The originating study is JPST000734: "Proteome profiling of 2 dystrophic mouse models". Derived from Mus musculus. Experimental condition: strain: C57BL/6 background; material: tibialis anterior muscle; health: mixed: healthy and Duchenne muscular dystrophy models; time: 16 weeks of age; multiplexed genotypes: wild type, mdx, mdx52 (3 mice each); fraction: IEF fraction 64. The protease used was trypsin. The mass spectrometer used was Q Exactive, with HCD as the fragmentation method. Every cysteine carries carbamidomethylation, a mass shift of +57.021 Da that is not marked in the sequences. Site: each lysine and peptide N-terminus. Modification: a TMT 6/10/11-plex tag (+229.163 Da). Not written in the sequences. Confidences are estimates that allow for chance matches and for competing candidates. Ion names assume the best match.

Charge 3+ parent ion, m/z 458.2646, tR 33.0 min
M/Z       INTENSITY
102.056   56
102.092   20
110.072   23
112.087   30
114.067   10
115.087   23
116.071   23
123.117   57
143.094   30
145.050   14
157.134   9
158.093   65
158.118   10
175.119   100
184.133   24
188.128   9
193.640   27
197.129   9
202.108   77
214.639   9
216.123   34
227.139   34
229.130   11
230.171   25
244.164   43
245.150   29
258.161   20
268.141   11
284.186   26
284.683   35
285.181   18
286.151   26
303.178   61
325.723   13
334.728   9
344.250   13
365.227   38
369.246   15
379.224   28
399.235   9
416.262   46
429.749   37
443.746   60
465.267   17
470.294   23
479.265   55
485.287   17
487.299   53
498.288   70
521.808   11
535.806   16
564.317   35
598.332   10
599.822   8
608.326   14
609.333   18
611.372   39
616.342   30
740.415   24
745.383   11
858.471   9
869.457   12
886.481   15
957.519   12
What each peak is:
y1 +R 175.119
y3 +GA 303.178
y4 +L 416.262
y5 +A 487.299
y6 +E 616.342
y7 +E 745.383
y8 +L 858.471
b1++ +R 193.640
b2++ +E 258.161
b4++ +LE 379.224
b5 +E 886.481
b5++ 443.746
b6 +A 957.519
b6++ 479.265
b7++ +L 535.806
b8++ +G 564.317
y1-NH3 158.093
y2-NH3 229.130
y3-NH3 286.151
y4-NH3 399.235
y6-H2O 598.332
b2-NH3 498.288
b3-NH3 611.372
b4-NH3 740.415
b5-NH3 869.457
imm. E 102.056
imm. R-NH3 112.087
cleaved tag 230.171
Call: RELEEALGAR, probability 0.99
Chemical formula: C55[13C]4H102N17[15N]O19
Calculated mass: 1371.7673 Da
Explained intensity: 54%
Protein's organism: Mus musculus
Precursor neutral mass: 1371.772 Da